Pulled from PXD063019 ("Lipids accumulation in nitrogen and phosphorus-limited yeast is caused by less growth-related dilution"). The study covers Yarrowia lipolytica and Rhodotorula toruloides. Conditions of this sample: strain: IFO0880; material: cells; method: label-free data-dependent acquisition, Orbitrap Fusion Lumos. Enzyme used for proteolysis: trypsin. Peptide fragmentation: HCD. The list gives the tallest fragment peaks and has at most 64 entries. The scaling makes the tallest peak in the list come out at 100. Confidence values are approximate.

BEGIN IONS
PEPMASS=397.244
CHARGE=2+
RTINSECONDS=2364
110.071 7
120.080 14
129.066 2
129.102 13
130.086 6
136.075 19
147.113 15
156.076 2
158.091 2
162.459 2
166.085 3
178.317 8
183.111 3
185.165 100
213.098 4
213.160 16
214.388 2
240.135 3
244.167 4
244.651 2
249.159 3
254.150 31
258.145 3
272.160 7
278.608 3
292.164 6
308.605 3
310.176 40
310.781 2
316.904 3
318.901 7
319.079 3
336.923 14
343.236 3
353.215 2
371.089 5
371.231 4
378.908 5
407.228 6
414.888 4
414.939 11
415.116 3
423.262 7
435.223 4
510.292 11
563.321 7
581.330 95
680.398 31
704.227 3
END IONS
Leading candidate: LVASLYK
ID confidence: 99%
PTMs: none
Elemental formula: C38H64N8O10
Calculated monoisotopic mass: 792.4745 Da
Explained intensity: 76%
Bond coverage: 6 of 6
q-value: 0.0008
Annotation: y1 147.113; y2 310.176; y3 423.262; y4 510.292; y5 581.330; y6 680.398; b2 213.160; b4 371.231; y1-H2O 129.102; y1-NH3 130.086; y2-H2O 292.164; y5-H2O 563.321; b4-H2O 353.215; a2 185.165; a4 343.236; VAS-H2O internal 240.135; ASL-H2O internal 254.150; VAS internal 258.145; ASL internal 272.160; ASLY internal 435.223; Imm-Y 136.075